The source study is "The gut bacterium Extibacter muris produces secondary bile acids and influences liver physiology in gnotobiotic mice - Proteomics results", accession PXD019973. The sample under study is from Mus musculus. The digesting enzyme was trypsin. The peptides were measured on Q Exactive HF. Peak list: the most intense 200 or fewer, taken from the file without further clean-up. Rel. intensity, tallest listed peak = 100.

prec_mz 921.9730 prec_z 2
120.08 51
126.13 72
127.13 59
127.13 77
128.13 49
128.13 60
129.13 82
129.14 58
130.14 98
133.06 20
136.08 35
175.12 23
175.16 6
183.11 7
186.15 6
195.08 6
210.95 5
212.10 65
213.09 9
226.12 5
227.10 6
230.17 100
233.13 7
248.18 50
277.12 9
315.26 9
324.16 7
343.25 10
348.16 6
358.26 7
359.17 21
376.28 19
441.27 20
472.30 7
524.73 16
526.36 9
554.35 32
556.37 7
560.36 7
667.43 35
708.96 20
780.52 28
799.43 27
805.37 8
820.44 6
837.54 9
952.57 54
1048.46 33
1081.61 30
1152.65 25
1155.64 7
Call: [TMT6plex]-PGGLLLGDEAPNFEAN (confidence 99%)
Formula: C79[13C]4H128N19[15N]O27
Monoisotopic mass: 1841.9362 Da
Precursor mass error: -2.6 ppm
Intensity explained: 70%
Backbone bonds with an ion: 9 of 15
Source protein: Peroxiredoxin-6 (Prdx6, O08709)
Protein positions: 2-17
Taxon: Mus musculus
Measured neutral mass: 1841.931 Da
Peptide ends: one end was not made by the enzyme
What each peak is:
intact tag: 230.17
tag reporter: 130.14
tag reporter: 129.13
tag reporter: 127.13
tag reporter: 126.13
tag reporter: 128.13
tag reporter: 127.13
tag reporter: 129.14
b8: 952.57
immonium F: 120.08
tag reporter: 128.13
b5: 667.43
b4: 554.35
b9: 1081.61
b6: 780.52
b10: 1152.65
int(PNF): 359.17
b3: 441.27
y1: 133.06
a4: 526.36
b7: 837.54
int(FEA): 348.16